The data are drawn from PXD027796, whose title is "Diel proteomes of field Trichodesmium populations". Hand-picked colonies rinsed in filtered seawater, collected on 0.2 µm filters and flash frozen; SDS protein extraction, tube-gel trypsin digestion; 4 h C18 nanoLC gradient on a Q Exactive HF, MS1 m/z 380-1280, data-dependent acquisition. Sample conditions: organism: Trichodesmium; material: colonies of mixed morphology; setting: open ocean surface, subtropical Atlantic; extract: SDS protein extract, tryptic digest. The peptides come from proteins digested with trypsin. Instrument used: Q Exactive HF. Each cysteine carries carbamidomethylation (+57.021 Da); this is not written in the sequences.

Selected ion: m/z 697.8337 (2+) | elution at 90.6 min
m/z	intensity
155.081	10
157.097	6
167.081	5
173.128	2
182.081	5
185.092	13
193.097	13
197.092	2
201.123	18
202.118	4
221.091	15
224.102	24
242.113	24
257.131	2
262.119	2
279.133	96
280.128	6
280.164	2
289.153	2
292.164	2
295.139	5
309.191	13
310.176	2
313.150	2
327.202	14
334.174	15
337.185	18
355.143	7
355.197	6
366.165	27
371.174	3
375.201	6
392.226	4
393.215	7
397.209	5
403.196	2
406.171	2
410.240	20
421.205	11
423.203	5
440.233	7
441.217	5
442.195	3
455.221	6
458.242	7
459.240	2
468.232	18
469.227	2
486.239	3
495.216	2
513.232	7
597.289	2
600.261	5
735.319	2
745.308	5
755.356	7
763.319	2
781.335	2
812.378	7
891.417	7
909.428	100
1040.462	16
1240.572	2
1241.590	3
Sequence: GPSLMPGGTEASYK [firm, 99%]
Elemental formula: C60H95N15O21S
Intensity explained: 42%
Bonds covered: 9 of 13
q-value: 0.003
Neutral mass: 1393.653 Da
Cleavage: one end was not made by the enzyme
Annotation:
ion	m/z
b2+	155.081
b3-H2O+	224.102
b3+	242.113
y2-H2O+	292.164
y2+	310.176
internal PGGT	313.150
a4+	327.202
b4-H2O+	337.185
b4+	355.197
y3+	397.209
internal PGGTE	442.195
y9++	455.221
a5+	458.242
b5+	486.239
internal PGGTEA	513.232
y5+	597.289
y7+	755.356
y8+	812.378
y9-H2O+	891.417
y9+	909.428
y10+	1040.462